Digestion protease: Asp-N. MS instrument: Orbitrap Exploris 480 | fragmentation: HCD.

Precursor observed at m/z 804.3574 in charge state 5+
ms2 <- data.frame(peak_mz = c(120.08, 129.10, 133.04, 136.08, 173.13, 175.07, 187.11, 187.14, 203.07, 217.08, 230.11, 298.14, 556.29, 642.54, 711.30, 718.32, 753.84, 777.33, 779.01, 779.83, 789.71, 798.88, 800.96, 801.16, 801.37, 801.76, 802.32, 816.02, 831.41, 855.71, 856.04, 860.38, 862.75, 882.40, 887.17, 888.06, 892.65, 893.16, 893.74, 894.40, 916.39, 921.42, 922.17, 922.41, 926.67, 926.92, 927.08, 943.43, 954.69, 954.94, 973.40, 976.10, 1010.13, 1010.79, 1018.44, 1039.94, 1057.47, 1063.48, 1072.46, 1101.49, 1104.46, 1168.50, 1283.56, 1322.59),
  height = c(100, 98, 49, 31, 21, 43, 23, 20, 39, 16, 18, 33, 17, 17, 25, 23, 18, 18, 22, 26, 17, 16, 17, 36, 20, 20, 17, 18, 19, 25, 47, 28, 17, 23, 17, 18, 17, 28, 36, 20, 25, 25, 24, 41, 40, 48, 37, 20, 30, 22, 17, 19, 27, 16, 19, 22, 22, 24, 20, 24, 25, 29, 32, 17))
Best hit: DSLC[Carbamidomethyl]NKLC[Carbamidomethyl]TFTITQKEFMNQHWYHC[Carbamidomethyl]HTC[Carbamidomethyl]KMV
Estimated confidence: very likely, 90%
PTMs: carbamidomethylation on C4, carbamidomethylation on C8, carbamidomethylation on C25 and carbamidomethylation on C28
Molecular formula: C173H261N49O50S6
Calculated mass: 4016.7711 Da
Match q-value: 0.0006
Observed mass: 4016.751 Da
Order not shown by the fragments: D1-S2, L3-K6, C8-T9, T11-I12, T13-Q14, F17-Q20, W22-Y23, H24-V31
Peaks accounted for:
120.08: Imm-F
133.04: Imm-C(cam)
856.04: y(19)^3 isotope
175.07: a(2)
203.07: b(2)
927.08: y(21)^3
801.16: precursor-17^5 isotope
298.14: b(3)-18
136.08: Imm-Y
1168.50: y(17)^2
779.83: y(11)^2
711.30: y(10)^2
1104.46: y(16)^2
855.71: y(19)^3
718.32: b(6)
1039.94: y(15)^2
801.37: precursor-17^5 2nd isotope
1072.46: y(8)
831.41: b(7)
976.10: y(22)^3
1322.59: b(11)-18
800.96: precursor-17^5